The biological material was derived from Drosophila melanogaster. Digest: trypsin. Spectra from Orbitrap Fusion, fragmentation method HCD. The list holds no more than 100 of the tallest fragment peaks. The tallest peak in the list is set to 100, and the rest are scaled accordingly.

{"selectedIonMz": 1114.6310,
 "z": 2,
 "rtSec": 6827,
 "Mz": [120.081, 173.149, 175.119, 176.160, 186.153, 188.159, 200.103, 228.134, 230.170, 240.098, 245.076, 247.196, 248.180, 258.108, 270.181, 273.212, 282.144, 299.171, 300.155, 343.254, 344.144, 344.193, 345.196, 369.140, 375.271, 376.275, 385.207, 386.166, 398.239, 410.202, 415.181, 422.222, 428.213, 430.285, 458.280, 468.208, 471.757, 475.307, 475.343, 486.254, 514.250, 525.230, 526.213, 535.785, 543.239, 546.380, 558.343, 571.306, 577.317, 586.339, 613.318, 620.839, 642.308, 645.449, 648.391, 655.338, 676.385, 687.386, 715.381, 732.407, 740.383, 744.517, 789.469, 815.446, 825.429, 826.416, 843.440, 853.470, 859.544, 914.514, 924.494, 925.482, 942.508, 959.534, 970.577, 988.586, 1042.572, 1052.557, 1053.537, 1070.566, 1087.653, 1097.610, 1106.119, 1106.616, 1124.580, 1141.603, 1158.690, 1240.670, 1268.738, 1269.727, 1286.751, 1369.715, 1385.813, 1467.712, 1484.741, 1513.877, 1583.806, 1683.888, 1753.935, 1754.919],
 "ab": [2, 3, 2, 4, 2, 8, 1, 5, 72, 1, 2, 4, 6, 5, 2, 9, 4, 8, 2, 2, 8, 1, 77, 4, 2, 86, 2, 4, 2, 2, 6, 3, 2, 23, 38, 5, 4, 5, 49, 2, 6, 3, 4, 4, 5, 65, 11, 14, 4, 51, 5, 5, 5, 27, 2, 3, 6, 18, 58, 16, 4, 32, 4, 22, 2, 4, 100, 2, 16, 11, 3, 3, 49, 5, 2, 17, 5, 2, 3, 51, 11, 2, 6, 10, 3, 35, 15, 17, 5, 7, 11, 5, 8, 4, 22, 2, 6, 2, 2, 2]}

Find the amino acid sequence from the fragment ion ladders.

The neutral mass calculated from the precursor m/z 1114.6310 and charge 2+ is 2227.247 Da.

y series (read from the C-terminus; start 19.018, water plus a proton):
y1 376.275: +357.257 = K(+229.16)
y2 475.343: +99.068 = V
y3 546.380: +71.037 = A
y4 645.449: +99.069 = V
y5 744.517: +99.068 = V
y6 859.544: +115.027 = D
y7 988.586: +129.042 = E
y8 1087.653: +99.067 = V
y9 1158.690: +71.037 = A
y10 1286.751: +128.061 = Q
y11 1385.813: +99.062 = V
y12 1513.877: +128.064 = Q
MH+ minus the last y ion: 714.38 = a stretch that the mass alone does not identify

b series (read from the N-terminus; start 1.007, a proton):
b1 345.196: +344.189 = D with the terminal +229.16
b2 458.280: +113.084 = L/I
b3 586.339: +128.059 = Q
b4 715.381: +129.042 = E
b5 843.440: +128.059 = Q
b6 942.508: +99.068 = V
b7 1070.566: +128.058 = Q
b8 1141.603: +71.037 = A
b9 1240.670: +99.067 = V
b10 1369.715: +129.045 = E
b11 1484.741: +115.026 = D
b12 1583.806: +99.065 = V

The assignment is (tmt)-DIQEQVQAVEDVVAVK(tmt), and calculation gives its mass as 2227.247 Da. Caveat: nothing in these steps tells L from I.

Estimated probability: 99%
Assigned peaks: 200.103 -> internal QA | 228.134 -> internal QV | 230.170 -> intact tag | 240.098 -> internal QE-H2O | 245.076 -> internal ED | 258.108 -> internal QE | 270.181 -> internal VVA | 282.144 -> internal AVE-H2O | 299.171 -> internal VQA | 300.155 -> internal AVE | 344.144 -> internal VED | 345.196 -> b1+ | 376.275 -> y1+ | 385.207 -> internal DVVA | 386.166 -> internal QEQ | 398.239 -> internal VQAV | 415.181 -> internal AVED | 428.213 -> internal QAVE | 430.285 -> a2+ | 458.280 -> b2+ | 475.343 -> y2+ | 546.380 -> y3+ | 558.343 -> a3+ | 586.339 -> b3+ | 645.449 -> y4+ | 687.386 -> a4+ | 715.381 -> b4+ | 744.517 -> y5+ | 815.446 -> a5+ | 825.429 -> b5-H2O+ | 826.416 -> b5-NH3+ | 843.440 -> b5+ | 859.544 -> y6+ | 914.514 -> a6+ | 924.494 -> b6-H2O+ | 925.482 -> b6-NH3+ | 942.508 -> b6+ | 970.577 -> y7-H2O+ | 988.586 -> y7+ | 1042.572 -> a7+ | 1052.557 -> b7-H2O+ | 1053.537 -> b7-NH3+ | 1070.566 -> b7+ | 1087.653 -> y8+ | 1106.119 -> parent-NH3++ | 1106.616 -> parent-NH3++ isotope | 1124.580 -> b8-NH3+ | 1141.603 -> b8+ | 1158.690 -> y9+ | 1240.670 -> b9+ | 1268.738 -> y10-H2O+ | 1269.727 -> y10-NH3+ | 1286.751 -> y10+ | 1369.715 -> b10+ | 1385.813 -> y11+ | 1467.712 -> b11-NH3+ | 1484.741 -> b11+ | 1513.877 -> y12+ | 1583.806 -> b12+